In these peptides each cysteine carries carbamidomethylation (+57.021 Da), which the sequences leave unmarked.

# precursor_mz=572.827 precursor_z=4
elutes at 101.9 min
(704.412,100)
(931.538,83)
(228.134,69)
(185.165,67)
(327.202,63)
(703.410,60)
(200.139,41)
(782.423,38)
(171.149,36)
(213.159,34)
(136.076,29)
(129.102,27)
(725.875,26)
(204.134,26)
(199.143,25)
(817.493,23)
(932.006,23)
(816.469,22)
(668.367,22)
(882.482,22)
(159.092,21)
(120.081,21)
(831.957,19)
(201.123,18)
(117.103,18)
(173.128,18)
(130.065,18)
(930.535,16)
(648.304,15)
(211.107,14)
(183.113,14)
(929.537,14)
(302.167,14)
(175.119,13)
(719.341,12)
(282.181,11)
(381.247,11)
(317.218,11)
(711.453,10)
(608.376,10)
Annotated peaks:
  228.134 b2
  327.202 b3
  200.139 a2
  782.423 y14^2
  136.076 imm(Y)
  129.102 y1-H2O
  725.875 y13^2
  204.134 y2
  932.006 y17^2
  668.367 y12^2
  882.482 y16^2
  831.957 y15^2
  930.535 y9 iso1
  211.107 b2-NH3
  929.537 y9
  317.218 y3
  608.376 b6-H2O
What it could be:
  VQVVVTVLDYDKLGKNEAIGK: 99%
Modified residues: none | Molecular formula: C103H174N26O32 | Theoretical neutral mass: 2287.2787 Da | Bond coverage: 11 of 20 | Neutral mass: 2287.279 Da

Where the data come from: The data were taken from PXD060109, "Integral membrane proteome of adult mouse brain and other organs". Sample organism: Mus musculus. The protease here was trypsin.